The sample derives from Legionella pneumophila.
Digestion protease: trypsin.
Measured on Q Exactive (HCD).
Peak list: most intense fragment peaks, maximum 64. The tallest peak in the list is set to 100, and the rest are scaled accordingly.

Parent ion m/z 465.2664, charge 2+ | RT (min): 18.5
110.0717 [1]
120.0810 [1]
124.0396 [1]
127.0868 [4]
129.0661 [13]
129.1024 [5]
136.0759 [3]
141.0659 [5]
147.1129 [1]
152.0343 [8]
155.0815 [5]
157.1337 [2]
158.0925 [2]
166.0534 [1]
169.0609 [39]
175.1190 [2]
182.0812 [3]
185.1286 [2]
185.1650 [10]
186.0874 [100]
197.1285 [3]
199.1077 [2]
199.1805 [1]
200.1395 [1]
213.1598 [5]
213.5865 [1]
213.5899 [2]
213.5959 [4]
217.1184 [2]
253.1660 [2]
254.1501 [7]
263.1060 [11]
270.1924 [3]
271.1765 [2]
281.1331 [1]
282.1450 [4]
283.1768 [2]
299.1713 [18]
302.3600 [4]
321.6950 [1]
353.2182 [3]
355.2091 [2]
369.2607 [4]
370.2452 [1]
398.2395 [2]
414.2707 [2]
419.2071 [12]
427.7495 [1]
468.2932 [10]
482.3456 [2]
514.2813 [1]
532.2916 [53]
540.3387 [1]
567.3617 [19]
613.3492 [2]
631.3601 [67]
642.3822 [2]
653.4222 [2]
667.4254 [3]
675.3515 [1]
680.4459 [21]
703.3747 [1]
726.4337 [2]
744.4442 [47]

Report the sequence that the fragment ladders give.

Given a precursor m/z of 465.2664 and a charge of 2+, the neutral mass equals 928.518 Da.

y series, C-terminal residue first, counted from water plus a proton (19.018):
y1 166.0534: +147.0356 = M(+15.99)
y2 263.1060: +97.0526 = P
y3 419.2071: +156.1011 = R
y4 532.2916: +113.0845 = L/I
y5 631.3601: +99.0685 = V
y6 744.4442: +113.0841 = L/I
Last y ion to MH+: 185.08 = a gap that could be A + N, or G + Q

b ions, from the N-terminus, starting at a proton (1.007):
b2 186.0874: +185.0801 = a gap that could be A + N, or G + Q
b3 299.1713: +113.0839 = L/I
b4 398.2395: +99.0682 = V
b6 667.4254: +269.1859 = a gap that could be L/I + R
The whole peptide (MH+ - H2O) lies 244.09 above the last b ion, matching a gap that could be M(+15.99) + P

Combined: <185.0801>LVLRPM(ox). These steps give only the mass of each gap. Any L could be I.

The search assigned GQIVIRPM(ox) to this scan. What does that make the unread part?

185.0801 = GQ (calculated 185.080)
The whole peptide comes to 928.516 Da, against 928.518 measured.

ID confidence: 99%
Peak assignments: 186.09 b2+ | 631.36 y5+ | 532.29 y4+ | 744.44 y6+ | 169.06 b2-NH3+ | 680.45 y6-CH4SO+ | 567.36 y5-CH4SO+ | 299.17 b3+ | 419.21 y3+ | 263.11 y2+ | 468.29 y4-CH4SO+ | 185.17 int. IV-CO | 213.16 int. IV | 369.26 int. VIR | 282.15 b3-NH3+ | 667.43 b6+ | 270.19 int. IR | 158.09 a2+ | 482.35 int. IVIR | 398.24 b4+ | 199.11 y2-CH4SO+ | 271.18 a3+ | 355.21 y3-CH4SO+ | 166.05 y1+ | 370.25 a4+ | 514.28 y4-H2O+